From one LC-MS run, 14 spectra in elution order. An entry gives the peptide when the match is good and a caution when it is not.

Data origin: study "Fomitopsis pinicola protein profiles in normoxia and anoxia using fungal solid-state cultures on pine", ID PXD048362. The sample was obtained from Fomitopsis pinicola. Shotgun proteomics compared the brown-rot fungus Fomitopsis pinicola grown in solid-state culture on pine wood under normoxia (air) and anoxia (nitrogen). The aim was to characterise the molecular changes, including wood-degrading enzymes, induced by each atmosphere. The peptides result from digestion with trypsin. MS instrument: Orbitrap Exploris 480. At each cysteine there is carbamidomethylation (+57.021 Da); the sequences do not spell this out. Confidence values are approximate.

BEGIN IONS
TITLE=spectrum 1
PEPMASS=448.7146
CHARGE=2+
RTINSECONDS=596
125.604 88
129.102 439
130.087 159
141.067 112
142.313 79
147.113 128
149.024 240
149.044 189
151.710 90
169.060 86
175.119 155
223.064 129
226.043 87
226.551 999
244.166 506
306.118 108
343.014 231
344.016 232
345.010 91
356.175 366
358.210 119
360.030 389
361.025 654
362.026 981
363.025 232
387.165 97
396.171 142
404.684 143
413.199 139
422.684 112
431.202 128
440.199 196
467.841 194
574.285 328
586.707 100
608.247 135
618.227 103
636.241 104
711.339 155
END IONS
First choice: ANHSENPK (prob. 95%)
Mods: none; Precursor mass error: -0.2 ppm
Fragment ions: {"y2": 244.166, "y1-H2O": 129.102, "y6^2": 356.175, "y5": 574.285, "prec-NH3^2": 440.199, "y1-NH3": 130.087, "y6": 711.339, "y7-NH3^2": 404.684, "y7^2": 413.199, "y1": 147.113, "y3": 358.210, "b3-NH3": 306.118, "b6-NH3": 636.241, "b2-NH3": 169.060}

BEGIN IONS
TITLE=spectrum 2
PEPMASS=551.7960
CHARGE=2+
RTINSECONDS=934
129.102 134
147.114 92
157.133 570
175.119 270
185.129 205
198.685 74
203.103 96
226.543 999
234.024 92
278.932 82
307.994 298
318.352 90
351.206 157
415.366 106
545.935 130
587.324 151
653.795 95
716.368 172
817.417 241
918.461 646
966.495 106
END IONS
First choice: AITTEQQGVR (prob. 98%)
Mods: none; Precursor mass error: -0.4 ppm
Fragment ions: {"y8": 918.461, "a2": 157.133, "y1": 175.119, "y7": 817.417, "b2": 185.129, "y6": 716.368, "y5": 587.324, "internal TT": 203.103}

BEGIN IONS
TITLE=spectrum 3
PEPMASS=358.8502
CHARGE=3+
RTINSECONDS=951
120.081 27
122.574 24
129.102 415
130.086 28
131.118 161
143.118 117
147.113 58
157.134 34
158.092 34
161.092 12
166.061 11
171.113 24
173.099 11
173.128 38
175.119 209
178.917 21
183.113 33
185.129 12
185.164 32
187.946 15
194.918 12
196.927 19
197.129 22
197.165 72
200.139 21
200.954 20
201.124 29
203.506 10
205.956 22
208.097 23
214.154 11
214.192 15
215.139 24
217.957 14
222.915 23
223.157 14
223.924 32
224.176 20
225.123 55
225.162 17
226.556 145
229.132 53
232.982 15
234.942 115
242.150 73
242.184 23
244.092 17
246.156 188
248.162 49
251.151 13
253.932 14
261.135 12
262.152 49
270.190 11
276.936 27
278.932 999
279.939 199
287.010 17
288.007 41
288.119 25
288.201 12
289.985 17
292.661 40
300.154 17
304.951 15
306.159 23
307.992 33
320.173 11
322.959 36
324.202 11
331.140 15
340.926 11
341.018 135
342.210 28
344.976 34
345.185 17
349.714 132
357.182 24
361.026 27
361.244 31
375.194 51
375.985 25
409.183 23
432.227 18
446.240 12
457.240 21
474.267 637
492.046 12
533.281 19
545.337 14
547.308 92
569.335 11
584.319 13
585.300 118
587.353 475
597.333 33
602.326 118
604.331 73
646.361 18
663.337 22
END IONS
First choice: unassigned

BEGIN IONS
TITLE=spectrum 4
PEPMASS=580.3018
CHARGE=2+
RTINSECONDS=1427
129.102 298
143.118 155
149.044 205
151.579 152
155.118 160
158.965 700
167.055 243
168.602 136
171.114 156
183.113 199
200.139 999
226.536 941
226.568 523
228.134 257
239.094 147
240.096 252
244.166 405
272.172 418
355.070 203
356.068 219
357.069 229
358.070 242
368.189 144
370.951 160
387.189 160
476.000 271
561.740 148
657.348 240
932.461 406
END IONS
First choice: NLSSTGDLQPK (prob. 70%)
Fragment ions: {"a2": 200.139, "y9": 932.461, "y2": 244.166, "y1-H2O": 129.102, "b2": 228.134, "y6": 657.348, "internal TGDL": 387.189}

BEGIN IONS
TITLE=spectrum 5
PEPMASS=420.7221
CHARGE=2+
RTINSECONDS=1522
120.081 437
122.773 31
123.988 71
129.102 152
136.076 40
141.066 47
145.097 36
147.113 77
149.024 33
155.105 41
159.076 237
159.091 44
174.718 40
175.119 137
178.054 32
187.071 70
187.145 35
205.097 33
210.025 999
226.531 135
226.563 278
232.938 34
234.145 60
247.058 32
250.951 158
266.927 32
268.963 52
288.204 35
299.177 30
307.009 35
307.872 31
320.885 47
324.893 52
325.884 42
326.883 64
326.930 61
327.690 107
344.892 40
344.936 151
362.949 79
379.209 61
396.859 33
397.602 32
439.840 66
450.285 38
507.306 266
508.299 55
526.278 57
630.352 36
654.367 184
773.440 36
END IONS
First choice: DAFGFRK (prob. 50%)
Fragment ions: {"imm. F": 120.081, "y4": 507.306, "a2": 159.076, "y5": 654.367, "y1-H2O": 129.102, "y5^2": 327.690, "y1": 147.113, "b2": 187.071, "y3": 450.285}

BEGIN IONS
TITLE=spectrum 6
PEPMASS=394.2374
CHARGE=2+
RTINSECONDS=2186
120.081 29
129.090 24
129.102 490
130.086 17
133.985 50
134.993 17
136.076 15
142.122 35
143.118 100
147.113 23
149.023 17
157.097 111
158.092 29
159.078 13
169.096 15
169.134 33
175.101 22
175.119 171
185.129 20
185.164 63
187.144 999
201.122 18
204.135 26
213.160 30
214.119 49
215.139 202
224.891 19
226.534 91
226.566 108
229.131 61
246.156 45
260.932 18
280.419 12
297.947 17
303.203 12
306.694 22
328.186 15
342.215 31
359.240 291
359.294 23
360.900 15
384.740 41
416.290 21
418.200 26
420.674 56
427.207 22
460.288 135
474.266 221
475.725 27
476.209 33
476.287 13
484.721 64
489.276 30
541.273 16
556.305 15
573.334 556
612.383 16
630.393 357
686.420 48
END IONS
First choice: no peptide assigned

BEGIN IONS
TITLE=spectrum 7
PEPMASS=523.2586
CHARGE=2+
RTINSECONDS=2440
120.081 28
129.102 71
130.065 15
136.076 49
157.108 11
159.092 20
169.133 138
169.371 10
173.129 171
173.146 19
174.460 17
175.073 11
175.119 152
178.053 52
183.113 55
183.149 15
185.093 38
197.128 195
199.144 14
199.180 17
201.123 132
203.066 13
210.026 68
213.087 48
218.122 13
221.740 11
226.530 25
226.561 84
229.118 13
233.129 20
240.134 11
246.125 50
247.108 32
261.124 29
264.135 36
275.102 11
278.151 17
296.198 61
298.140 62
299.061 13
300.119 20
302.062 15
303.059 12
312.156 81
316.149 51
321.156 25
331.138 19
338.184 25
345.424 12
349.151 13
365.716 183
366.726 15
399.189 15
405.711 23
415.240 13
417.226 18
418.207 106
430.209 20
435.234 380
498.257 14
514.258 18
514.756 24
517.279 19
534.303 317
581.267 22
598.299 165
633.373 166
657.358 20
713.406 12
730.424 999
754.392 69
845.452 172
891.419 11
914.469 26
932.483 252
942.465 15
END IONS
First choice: QYGVYPYR (prob. 60%); or QYGVPYYR (prob. 15%)
These differ by one swap of neighbours.
Fragment ions for the first candidate: {"y3": 435.234, "y4": 598.299, "y1": 175.119, "y3-NH3": 418.207, "y6": 754.392, "imm. Y": 136.076, "a2": 264.135, "y2": 338.184, "a3": 321.156, "y4-NH3": 581.267, "b4-H2O": 430.209, "b3-H2O": 331.138, "y3-H2O": 417.226, "prec-H2O^2": 514.258, "b3": 349.151, "b2-NH3": 275.102, "y1-H2O": 157.108}
Probably co-isolated: ISDPVVPYR [z=2] - b2 201.123, b3 316.149, y4 534.303, y5 633.373, y6 730.424, y7 845.452, y8 932.483

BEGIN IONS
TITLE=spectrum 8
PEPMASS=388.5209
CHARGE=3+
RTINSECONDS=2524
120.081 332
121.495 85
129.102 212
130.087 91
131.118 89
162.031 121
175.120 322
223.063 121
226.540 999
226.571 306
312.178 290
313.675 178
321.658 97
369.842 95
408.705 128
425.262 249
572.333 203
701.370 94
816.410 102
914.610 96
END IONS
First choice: no confident match

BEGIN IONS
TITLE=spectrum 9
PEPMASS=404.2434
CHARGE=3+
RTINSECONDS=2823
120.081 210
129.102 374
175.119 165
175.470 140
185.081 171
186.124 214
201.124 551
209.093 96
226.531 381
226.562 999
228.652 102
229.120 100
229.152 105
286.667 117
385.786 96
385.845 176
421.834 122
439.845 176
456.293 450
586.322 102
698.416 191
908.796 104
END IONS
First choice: DIGKVIEPIAR (prob. 40%); or DLGKVIEPIAR (prob. 40%)
These differ only by I and L, which have the same mass.
Fragment ions for the first candidate: {"a2": 201.124, "y4": 456.293, "y6": 698.416, "y1": 175.119, "y4^2": 228.652, "b2": 229.120}

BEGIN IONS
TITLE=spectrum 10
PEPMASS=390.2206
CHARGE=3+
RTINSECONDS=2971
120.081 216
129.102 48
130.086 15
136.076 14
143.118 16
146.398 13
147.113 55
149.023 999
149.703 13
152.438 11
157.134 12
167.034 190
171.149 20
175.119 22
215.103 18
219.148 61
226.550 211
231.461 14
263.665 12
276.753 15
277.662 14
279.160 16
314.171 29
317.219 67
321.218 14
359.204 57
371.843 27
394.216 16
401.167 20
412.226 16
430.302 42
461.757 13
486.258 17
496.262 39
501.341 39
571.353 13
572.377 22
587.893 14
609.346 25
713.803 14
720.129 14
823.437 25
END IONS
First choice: unidentified
Some peaks fit a peptide that may have been co-isolated: IKDELAAIGLK [z=3] - y1 147.113, y3 317.219, y4 430.302, b4 486.258, y5 501.341, y6 572.377

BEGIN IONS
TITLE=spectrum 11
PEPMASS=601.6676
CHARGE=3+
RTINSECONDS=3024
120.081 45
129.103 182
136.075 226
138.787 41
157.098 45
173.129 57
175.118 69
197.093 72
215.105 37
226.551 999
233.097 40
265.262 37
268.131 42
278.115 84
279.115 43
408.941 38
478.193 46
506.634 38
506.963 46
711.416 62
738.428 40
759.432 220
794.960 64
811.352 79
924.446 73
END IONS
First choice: unidentified

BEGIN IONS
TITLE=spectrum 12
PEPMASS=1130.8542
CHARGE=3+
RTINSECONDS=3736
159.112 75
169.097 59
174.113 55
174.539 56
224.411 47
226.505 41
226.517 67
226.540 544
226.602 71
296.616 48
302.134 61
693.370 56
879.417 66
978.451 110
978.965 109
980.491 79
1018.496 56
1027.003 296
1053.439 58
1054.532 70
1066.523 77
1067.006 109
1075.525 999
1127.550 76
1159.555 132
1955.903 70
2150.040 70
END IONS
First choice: none found

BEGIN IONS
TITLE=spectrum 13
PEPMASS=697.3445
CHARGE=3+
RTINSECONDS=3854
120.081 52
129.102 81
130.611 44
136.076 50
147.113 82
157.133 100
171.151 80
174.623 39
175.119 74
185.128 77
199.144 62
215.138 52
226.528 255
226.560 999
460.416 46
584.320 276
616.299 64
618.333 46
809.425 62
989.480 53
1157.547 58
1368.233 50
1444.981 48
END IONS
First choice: no confident match

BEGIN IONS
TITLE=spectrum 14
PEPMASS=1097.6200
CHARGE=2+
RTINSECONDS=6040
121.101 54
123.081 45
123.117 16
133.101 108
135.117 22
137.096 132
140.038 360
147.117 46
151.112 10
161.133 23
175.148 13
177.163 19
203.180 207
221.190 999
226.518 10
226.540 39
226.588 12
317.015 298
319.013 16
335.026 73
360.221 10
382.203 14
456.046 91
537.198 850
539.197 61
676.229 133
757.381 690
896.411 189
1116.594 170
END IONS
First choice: no peptide assigned